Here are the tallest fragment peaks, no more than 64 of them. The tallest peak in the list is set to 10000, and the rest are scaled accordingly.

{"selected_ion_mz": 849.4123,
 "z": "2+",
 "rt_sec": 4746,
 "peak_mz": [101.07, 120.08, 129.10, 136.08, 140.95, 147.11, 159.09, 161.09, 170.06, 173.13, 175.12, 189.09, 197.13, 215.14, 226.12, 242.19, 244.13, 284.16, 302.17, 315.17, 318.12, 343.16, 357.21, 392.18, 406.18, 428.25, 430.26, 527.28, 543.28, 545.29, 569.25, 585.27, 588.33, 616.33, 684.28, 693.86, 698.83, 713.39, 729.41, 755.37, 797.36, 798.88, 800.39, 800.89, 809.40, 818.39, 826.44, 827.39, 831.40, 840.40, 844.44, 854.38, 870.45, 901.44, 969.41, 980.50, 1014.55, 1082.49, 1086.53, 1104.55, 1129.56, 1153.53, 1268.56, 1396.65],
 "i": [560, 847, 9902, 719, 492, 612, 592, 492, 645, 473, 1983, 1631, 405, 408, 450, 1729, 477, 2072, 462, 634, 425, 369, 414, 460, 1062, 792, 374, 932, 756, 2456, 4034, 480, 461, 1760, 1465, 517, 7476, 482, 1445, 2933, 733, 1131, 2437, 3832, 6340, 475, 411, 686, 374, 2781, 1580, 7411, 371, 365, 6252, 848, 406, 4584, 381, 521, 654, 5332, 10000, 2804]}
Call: TSIKDALDGLDYAC(+57.02)R
Assignment confidence: near certain
Close rivals: n/a
Modified residues: carbamidomethylation on C14
Molecular formula: C71H116N20O26S
Calculated monoisotopic mass: 1696.8090 Da
Matched intensity: 70%
Cleavages seen: 13 of 14
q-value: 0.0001
Source protein: Uncharacterized protein (AXG93_2294s1090, A0A176WFB3)
Observed mass: 1696.810 Da
Residues the ladder does not order: A13-C14
Fragment ions: 136.08 = Imm-Y, 161.09 = a(2)+, 175.12 = y(1)+, 189.09 = b(2)+, 242.19 = internal IK, 244.13 = internal KD, 284.16 = b(3)-H2O+, 302.17 = b(3)+, 315.17 = internal KDA, 318.12 = y(2)-NH3+, 357.21 = internal IKD, 392.18 = internal LDY, 406.18 = y(3)+, 428.25 = internal IKDA, 430.26 = b(4)+, 527.28 = b(5)-H2O+, 545.29 = b(5)+, 569.25 = y(4)+, 588.33 = a(6)+, 616.33 = b(6)+, 684.28 = y(5)+, 698.83 = y(12)++, 729.41 = b(7)+, 755.37 = y(13)++, 797.36 = y(6)+, 798.88 = y(14)++, 826.44 = b(8)-H2O+, 840.40 = prec-H2O++, 844.44 = b(8)+, 854.38 = y(7)+, 969.41 = y(8)+, 1014.55 = b(10)+, 1082.49 = y(9)+, 1129.56 = b(11)+, 1153.53 = y(10)+, 1268.56 = y(11)+, 1396.65 = y(12)+

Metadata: This one is from Marchantia polymorpha. Sample details: run type: fraction series; material: thallus with rhizoids; pooled conditions: Tak-1, Tak-2, Mpfer-1, Mpmri-1; extract: strong cation exchange fractionation; fraction: SCX fraction 6. Proteolytic enzyme: trypsin. Instrument = Q Exactive Plus; fragmentation = HCD.